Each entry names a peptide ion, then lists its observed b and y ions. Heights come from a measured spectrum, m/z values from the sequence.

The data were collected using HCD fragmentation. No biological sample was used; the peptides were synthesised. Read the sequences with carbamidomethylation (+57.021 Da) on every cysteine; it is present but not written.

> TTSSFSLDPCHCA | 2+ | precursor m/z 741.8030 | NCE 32
203.103/21% = b2
250.086/6% = y2
290.135/2% = b3
377.167/3% = b4
387.145/36% = y3
524.235/1% = b5
547.175/9% = y4
611.267/1% = b6
644.228/100% = y5
759.255/20% = y6
872.339/10% = y7
959.371/27% = y8
1106.439/11% = y9
1193.471/7% = y10
1280.503/15% = y11
1381.551/1% = y12

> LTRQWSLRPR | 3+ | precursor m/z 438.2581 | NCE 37
175.119/100% = y1
186.124/5% = b3++
215.139/9% = b2
271.182/6% = y4++
272.172/40% = y2
314.698/6% = y5++
343.193/3% = b5++
371.240/12% = b3
407.738/9% = y6++
471.767/23% = y7++
499.299/12% = b4
521.301/6% = b8++
600.341/9% = y9++
628.389/17% = y5
685.378/4% = b5
772.410/7% = b6
814.468/4% = y6
885.494/3% = b7

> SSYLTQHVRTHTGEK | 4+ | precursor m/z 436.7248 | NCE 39
147.113/100% = y1
175.071/22% = b2
276.155/13% = y2
333.177/32% = y3
355.525/3% = y9+++
414.720/3% = y7++
431.893/4% = y11+++
434.225/27% = y4
451.219/8% = b4
464.254/9% = y8++
532.783/35% = y9++
571.283/8% = y5
587.304/3% = b10++
596.813/10% = y10++
647.337/41% = y11++
672.331/9% = y6
703.879/10% = y12++
828.432/14% = y7
927.501/13% = y8
1064.560/16% = y9

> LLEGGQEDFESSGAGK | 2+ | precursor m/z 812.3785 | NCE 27
147.113/5% = y1
204.134/28% = y2
227.175/100% = b2
275.171/9% = y3
332.193/25% = y4
356.218/21% = b3
413.239/4% = b4
419.225/24% = y5
470.261/5% = b5
506.257/55% = y6
577.752/4% = y11++
598.320/8% = b6
634.773/5% = y13++
635.299/33% = y7
699.294/38% = y14++
727.362/12% = b7
755.836/27% = y15++
782.368/42% = y8
842.389/7% = b8
897.395/53% = y9
1026.438/61% = y10
1154.496/14% = y11
1211.517/27% = y12
1268.539/85% = y13
1397.582/73% = y14
1510.666/4% = y15

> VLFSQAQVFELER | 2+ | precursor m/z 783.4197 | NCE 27
175.119/13% = y1
213.160/91% = b2
304.162/13% = y2
360.228/21% = b3
417.246/20% = y3
447.260/11% = b4
460.745/1% = y7++
496.264/2% = y8++
546.288/26% = y4
560.293/8% = y9++
575.319/10% = b5
603.809/6% = y10++
646.356/11% = b6
677.344/30% = y11++
693.357/72% = y5
733.886/6% = y12++
774.414/16% = b7
792.425/48% = y6
873.483/7% = b8
920.484/71% = y7
991.521/100% = y8
1020.551/2% = b9
1119.579/36% = y9
1149.594/2% = b10
1206.611/77% = y10
1262.678/1% = b11
1353.680/54% = y11
1466.764/2% = y12

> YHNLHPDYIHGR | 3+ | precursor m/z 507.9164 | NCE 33
175.119/18% = y1
232.140/16% = y2
241.645/5% = y4++
301.130/76% = b2
323.177/9% = y5++
333.161/6% = b5++
369.199/59% = y3
380.690/3% = y6++
415.172/26% = b3
429.217/100% = y7++
439.201/19% = b7++
482.283/26% = y4
497.746/27% = y8++
520.733/6% = b8++
528.257/19% = b4
554.288/4% = y9++
577.275/7% = b9++
611.310/31% = y10++
645.347/66% = y5
665.315/19% = b5
679.839/18% = y11++
760.374/39% = y6
857.426/100% = y7
994.485/8% = y8

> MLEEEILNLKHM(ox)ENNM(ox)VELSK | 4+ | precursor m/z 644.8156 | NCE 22
147.113/2% = y1
234.145/1% = y2
245.132/37% = b2
347.229/2% = y3
374.174/6% = b3
418.713/1% = y7++
476.271/2% = y4
503.217/2% = b4
573.612/2% = y14+++
580.948/1% = b14+++
607.328/1% = b10++
611.306/2% = y15+++
613.773/2% = y10++
618.962/1% = b15+++
632.260/2% = b5
649.001/3% = y16+++
667.974/2% = b16+++
692.015/6% = y17+++
735.029/15% = y18+++
745.344/2% = b6
746.350/3% = y12++
778.044/100% = y19+++
802.892/2% = y13++
810.716/2% = b20+++
815.738/40% = y20+++
836.418/1% = y7
859.914/5% = y14++
870.918/1% = b14++
916.456/3% = y15++
972.998/1% = y16++
1037.519/1% = y17++
1102.040/1% = y18++

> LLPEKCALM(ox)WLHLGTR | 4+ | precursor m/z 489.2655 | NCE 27
175.119/1% = y1
227.175/12% = b2
292.169/2% = y5++
333.188/3% = y3
441.751/1% = y7++
446.272/3% = y4
501.264/5% = y12+++
515.269/3% = y8++
544.278/3% = y13+++
560.298/1% = b14+++
571.811/1% = y9++
576.629/100% = y14+++
583.331/7% = y5
607.329/2% = y10++
614.324/2% = y15+++
687.344/4% = y11++
696.415/1% = y6
751.392/6% = y12++
815.913/3% = y13++
882.494/1% = y7

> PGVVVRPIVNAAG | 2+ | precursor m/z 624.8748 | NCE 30
147.076/10% = y2
155.081/26% = b2
218.114/5% = y3
254.150/31% = b3
304.698/1% = b6++
332.156/3% = y4
353.218/16% = b4
353.224/16% = b7++
409.766/8% = b8++
431.225/1% = y5
452.287/5% = b5
459.300/17% = b9++
516.322/100% = b10++
551.840/65% = b11++
587.359/8% = b12++
608.388/13% = b6
641.362/3% = y7
705.441/1% = b7
797.463/8% = y8
818.525/10% = b8
896.531/15% = y9
917.593/23% = b9
995.600/16% = y10
1031.636/16% = b10
1094.668/5% = y11
1102.673/11% = b11
1151.690/10% = y12

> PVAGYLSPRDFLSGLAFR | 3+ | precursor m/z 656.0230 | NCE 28
175.119/1% = y1
197.128/19% = b2
268.166/6% = b3
322.187/1% = y2
325.187/2% = b4
393.224/1% = y3
488.250/2% = b5
506.309/1% = y4
528.777/1% = b10++
563.330/1% = y5
601.334/1% = b6
602.311/1% = b11++
639.851/2% = y11++
650.362/2% = y6
658.854/1% = b12++
683.367/7% = y12++
688.366/1% = b7
702.370/1% = b13++
739.909/10% = y13++
763.446/1% = y7
787.422/1% = b15++
821.441/6% = y14++
822.941/1% = b16++
849.952/23% = y15++
885.470/100% = y16++
910.515/1% = y8
935.005/19% = y17++
1025.542/1% = y9

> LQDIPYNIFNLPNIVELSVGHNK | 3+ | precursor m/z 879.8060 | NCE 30
147.113/1% = y1
242.150/36% = b2
261.156/4% = y2
357.177/100% = b3
398.215/3% = y3
455.236/10% = y4
470.261/16% = b4
491.769/1% = y9++
548.311/1% = y10++
554.305/5% = y5
567.314/1% = b5
605.333/1% = y11++
641.337/12% = y6
653.859/15% = y12++
710.401/3% = y13++
730.377/1% = b6
754.421/8% = y7
767.423/1% = y14++
840.957/3% = y15++
844.420/5% = b7
883.463/13% = y8
897.499/1% = y16++
954.521/3% = y17++
957.504/4% = b8
982.532/13% = y9
1036.052/1% = y18++
1084.579/31% = y19++
1095.616/3% = y10
1141.121/2% = y20++
1198.634/3% = y21++
1209.659/3% = y11
1218.615/3% = b10
1306.711/46% = y12
1331.699/3% = b11
1419.795/5% = y13
1533.838/6% = y14
1680.907/6% = y15

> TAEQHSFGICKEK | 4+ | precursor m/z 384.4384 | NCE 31
147.113/64% = y1
173.092/74% = b2
276.155/26% = y2
282.644/17% = y4++
367.697/8% = y6++
369.187/6% = y9+++
404.250/17% = y3
441.231/21% = y7++
478.566/11% = y12+++
553.277/37% = y9++
564.281/100% = y4
677.365/16% = y5
681.827/9% = y11++
734.387/38% = y6
881.455/16% = y7
968.487/26% = y8